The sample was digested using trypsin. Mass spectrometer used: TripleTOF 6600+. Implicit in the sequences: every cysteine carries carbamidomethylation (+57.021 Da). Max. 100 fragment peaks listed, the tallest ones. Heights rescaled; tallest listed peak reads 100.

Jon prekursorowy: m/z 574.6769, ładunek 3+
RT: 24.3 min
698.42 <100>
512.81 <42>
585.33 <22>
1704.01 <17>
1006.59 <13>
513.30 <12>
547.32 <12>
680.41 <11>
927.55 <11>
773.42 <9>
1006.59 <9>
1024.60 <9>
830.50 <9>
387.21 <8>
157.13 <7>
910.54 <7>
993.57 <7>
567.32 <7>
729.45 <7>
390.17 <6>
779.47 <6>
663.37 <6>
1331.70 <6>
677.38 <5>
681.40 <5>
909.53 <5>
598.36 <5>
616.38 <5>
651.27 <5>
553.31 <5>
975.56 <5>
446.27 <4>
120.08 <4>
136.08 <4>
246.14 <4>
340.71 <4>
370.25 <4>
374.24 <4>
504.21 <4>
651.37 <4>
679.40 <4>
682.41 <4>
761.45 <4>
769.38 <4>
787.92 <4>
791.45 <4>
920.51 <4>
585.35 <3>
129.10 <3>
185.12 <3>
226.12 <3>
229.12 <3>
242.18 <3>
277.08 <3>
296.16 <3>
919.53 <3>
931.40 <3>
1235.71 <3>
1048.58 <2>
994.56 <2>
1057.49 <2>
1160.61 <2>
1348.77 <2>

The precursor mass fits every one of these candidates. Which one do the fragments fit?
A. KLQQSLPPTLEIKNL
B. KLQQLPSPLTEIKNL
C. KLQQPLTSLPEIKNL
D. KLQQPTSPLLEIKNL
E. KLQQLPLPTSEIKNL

Option: A; peptide: KLQQSLPPTLEIKNL. Matched b and y fragment ions: 14 for A, 8 for B, 6 for C, 8 for D and 6 for E.

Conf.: 99%
Matched peaks:
ion	m/z
b6	698.42
y9^2+	512.81
b5	585.33
y9-18	1006.59
b6-18	680.41
y8	927.55
y9	1024.60
y7	830.50
y8-17	910.54
b9	993.57
b5-18	567.32
y6	729.45
b6-17	681.40
y8-18	909.53
y5-18	598.36
b9-18	975.56
y2	246.14
b6-18^2+	340.71
b3	370.25
y3	374.24
int PPTLEI	651.37
int PTLEIK	682.41
y2-17	229.12
b2	242.18
int PPT	296.16
b11	1235.71
b12	1348.77